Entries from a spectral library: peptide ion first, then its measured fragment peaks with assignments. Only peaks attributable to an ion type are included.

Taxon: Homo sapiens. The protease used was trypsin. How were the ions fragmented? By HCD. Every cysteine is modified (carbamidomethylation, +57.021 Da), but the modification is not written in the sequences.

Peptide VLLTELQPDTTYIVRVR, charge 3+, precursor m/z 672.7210
101.071 = 0.017 (imm. Q)
136.075 = 0.013 (imm. Y)
175.119 = 0.067 (y1)
185.165 = 0.452 (a2)
187.144 = 0.243 (int LT-CO)
197.129 = 0.029 (int LT-H2O)
199.181 = 0.035 (int LL-CO)
213.160 = 0.452 (b2)
215.139 = 0.246 (int LT)
227.175 = 0.015 (int LL)
231.097 = 0.032 (int TE)
242.150 = 0.040 (int LQ)
326.171 = 0.032 (int LTE-H2O)
326.245 = 0.046 (b3)
344.182 = 0.058 (int LTE)
409.281 = 0.013 (b4-H2O)
427.296 = 0.016 (b4)
504.305 = 0.096 (y8^2+)
538.326 = 0.012 (b5-H2O)
556.333 = 0.028 (b5)
610.343 = 0.443 (y10^2+)
665.364 = 0.036 (y11-H2O^2+)
665.864 = 0.072 (y11-NH3^2+)
674.374 = 0.191 (y11^2+)
730.917 = 0.316 (y12^2+)
795.436 = 0.346 (y13^2+)
837.452 = 0.034 (y14-NH3^2+)
845.960 = 0.913 (y14^2+)
893.500 = 0.077 (y15-H2O^2+)
902.502 = 1.000 (y15^2+)
959.045 = 0.094 (y16^2+)
1007.596 = 0.014 (y8)
1202.657 = 0.028 (y10-NH3)
1219.673 = 0.027 (y10)
Certainty: 0.99

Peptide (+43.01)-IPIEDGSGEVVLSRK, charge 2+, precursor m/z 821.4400
129.102 = 0.243 (a1)
130.086 = 0.040 (y1-NH3)
147.112 = 0.070 (y1)
157.097 = 0.062 (b1)
173.055 = 0.044 (int DG)
173.128 = 0.021 (int LS-CO)
183.149 = 1.000 (int PI-CO)
201.124 = 0.025 (int LS)
211.144 = 0.556 (int PI)
254.150 = 0.132 (b2)
303.214 = 0.023 (y2)
340.187 = 0.270 (int PIE)
390.246 = 0.137 (y3)
455.213 = 0.264 (int PIED)
503.329 = 0.201 (y4)
516.297 = 0.051 (y10^2+)
599.270 = 0.023 (int PIEDGS)
602.400 = 0.147 (y5)
629.329 = 0.025 (y12-H2O^2+)
638.332 = 0.146 (y12^2+)
694.869 = 0.082 (y13^2+)
701.464 = 0.125 (y6)
734.390 = 0.076 (y14-H2O^2+)
734.889 = 0.078 (y14-NH3^2+)
743.398 = 0.610 (y14^2+)
830.512 = 0.054 (y7)
887.531 = 0.209 (y8)
974.565 = 0.114 (y9)
1014.565 = 0.023 (y10-NH3)
1031.582 = 0.441 (y10)
1128.608 = 0.019 (y11-H2O)
1146.611 = 0.355 (y11)
1257.650 = 0.114 (y12-H2O)
1275.654 = 0.577 (y12)
1388.741 = 0.106 (y13)
1485.796 = 0.058 (y14)
Certainty: 0.90

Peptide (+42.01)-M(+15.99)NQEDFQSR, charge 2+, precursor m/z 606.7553
120.082 = 0.066 (imm. F)
158.093 = 0.019 (y1-NH3)
162.059 = 0.105 (a1)
175.120 = 0.137 (y1)
190.054 = 1.000 (b1)
240.099 = 0.045 (b2-CH4SO)
243.110 = 0.227 (int NQ)
245.125 = 0.035 (y2-NH3)
262.152 = 0.310 (y2)
286.087 = 0.032 (b2-H2O)
304.098 = 0.086 (b2)
368.159 = 0.039 (b3-CH4SO)
372.154 = 0.052 (int NQE)
372.200 = 0.015 (y3-H2O)
373.186 = 0.046 (y3-NH3)
390.211 = 0.209 (y3)
432.156 = 0.057 (b3)
446.203 = 0.075 (y7-H2O^2+)
487.182 = 0.056 (int NQED)
497.201 = 0.015 (b4-CH4SO)
520.256 = 0.019 (y4-NH3)
537.281 = 0.548 (y4)
544.176 = 0.016 (b4-NH3)
561.198 = 0.035 (b4)
574.755 = 0.127 (precursor-CH4SO^2+)
597.748 = 0.019 (precursor-H2O^2+)
598.251 = 0.019 (precursor-H2O^2+ 13C)
635.284 = 0.017 (y5-NH3)
652.308 = 0.576 (y5)
763.339 = 0.124 (y6-H2O)
781.352 = 0.779 (y6)
891.404 = 0.045 (y7-H2O)
892.390 = 0.144 (y7-NH3)
909.410 = 0.216 (y7)
1005.447 = 0.033 (y8-H2O)
1006.428 = 0.312 (y8-NH3)
1023.454 = 0.767 (y8)
Certainty: 0.99